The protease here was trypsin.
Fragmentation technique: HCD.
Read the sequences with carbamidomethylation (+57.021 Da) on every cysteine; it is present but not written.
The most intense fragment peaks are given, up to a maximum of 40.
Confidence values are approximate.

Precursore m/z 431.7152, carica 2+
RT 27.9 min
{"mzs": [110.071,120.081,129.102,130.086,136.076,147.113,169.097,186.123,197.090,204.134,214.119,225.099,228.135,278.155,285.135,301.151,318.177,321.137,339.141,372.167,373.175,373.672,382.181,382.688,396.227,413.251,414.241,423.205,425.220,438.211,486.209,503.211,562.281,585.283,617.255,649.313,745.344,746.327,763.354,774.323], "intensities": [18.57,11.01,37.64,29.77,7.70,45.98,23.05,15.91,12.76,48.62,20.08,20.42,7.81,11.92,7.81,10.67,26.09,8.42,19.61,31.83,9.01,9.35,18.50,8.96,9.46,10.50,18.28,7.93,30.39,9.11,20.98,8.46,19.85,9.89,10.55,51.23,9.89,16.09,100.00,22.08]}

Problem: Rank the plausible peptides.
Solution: VNSHFMK
ID confidence: confident

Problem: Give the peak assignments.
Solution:
ion	m/z
imm(H)	110.071
imm(F)	120.081
y1-H2O	129.102
y1-NH3	130.086
y1	147.113
a2	186.123
b2-NH3	197.090
b2	214.119
int SH	225.099
y2	278.155
int HF	285.135
b3	301.151
int NSH	339.141
int SHF	372.167
y6-H2O 2+	373.175
y6-NH3 2+	373.672
y6 2+	382.181
precursor-NH3 2+	423.205
y3	425.220
b4	438.211
int NSHF	486.209
int SHFM	503.211
y4	562.281
b5	585.283
y5	649.313
y6-H2O	745.344
y6-NH3	746.327
y6	763.354

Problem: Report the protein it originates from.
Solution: Acyl carrier protein, mitochondrial (NDUFAB1, O14561, Homo sapiens), residues 100 to 106 (shared; other genes: 1).